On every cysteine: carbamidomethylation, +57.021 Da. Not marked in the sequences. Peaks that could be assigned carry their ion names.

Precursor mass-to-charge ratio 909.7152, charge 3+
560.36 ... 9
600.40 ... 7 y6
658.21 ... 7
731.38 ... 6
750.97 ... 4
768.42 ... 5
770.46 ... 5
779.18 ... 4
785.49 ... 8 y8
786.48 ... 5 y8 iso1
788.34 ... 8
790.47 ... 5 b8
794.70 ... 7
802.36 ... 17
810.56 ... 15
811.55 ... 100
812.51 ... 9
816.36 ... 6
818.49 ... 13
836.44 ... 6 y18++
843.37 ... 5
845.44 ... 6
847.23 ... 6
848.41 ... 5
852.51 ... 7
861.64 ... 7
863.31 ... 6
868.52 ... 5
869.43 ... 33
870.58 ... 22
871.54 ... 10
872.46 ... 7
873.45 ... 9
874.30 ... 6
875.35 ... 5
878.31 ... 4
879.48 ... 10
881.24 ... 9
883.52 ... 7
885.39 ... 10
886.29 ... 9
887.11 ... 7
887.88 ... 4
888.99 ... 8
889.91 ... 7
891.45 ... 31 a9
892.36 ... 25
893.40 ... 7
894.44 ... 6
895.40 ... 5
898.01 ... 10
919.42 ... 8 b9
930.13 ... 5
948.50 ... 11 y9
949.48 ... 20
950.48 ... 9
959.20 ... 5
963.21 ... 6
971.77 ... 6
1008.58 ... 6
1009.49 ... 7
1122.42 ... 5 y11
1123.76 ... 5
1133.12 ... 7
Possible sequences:
1. SGQ(+0.98)SSRGEQ(+0.98)HGSSSGSSSSYGQHGSGSR 0.50
2. SGQ(+0.98)SSRGEQHGSSSGSSSSYGQHGSGSR at M+1 0.10
The 1 Da shift has two readings: isotope or deamidation.
Measured neutral mass: 2726.124 Da

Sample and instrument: Species of origin: Homo sapiens. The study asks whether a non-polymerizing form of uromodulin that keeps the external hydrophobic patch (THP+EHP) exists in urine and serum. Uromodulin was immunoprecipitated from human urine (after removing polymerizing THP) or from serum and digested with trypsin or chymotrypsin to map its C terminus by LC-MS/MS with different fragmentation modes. Sample conditions: method: Orbitrap Fusion Lumos, trypsin digest, CID. Protease for the digest: trypsin. Note that fragmentation was by CID. Fragment tolerance: 0.5 m/z.